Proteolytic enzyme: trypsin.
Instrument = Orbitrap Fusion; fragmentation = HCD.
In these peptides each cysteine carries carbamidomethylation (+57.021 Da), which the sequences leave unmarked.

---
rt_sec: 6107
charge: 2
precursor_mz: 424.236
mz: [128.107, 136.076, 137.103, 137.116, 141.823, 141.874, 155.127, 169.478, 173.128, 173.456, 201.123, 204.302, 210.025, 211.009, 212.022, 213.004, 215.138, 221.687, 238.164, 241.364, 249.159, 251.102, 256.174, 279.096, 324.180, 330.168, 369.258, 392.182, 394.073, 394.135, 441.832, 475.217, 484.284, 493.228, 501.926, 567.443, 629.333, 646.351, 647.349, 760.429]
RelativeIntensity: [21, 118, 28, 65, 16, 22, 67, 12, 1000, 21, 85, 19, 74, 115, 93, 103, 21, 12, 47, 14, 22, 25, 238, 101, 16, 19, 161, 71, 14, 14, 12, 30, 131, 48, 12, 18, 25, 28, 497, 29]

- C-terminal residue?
  It is lysine (K).

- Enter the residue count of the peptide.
  It has 7 residues.

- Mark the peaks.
  155.127: y1 +K(+8) | 256.174: y2 +T | 369.258: y3 +L | 484.284: y4 +D | 647.349: y5 +Y | 324.180: y5++ | 760.429: y6 +L | 201.123: b2 +SL | 137.116: y1-H2O | 238.164: y2-H2O | 629.333: y5-H2O | 173.128: a2 | 215.138: internal LT | 251.102: internal YD-CO | 279.096: internal YD | 330.168: internal DLT | 392.182: internal LYD | 493.228: internal YDLT | 136.076: imm(Y)

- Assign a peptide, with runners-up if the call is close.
  SLYDLTK(+8) - 99%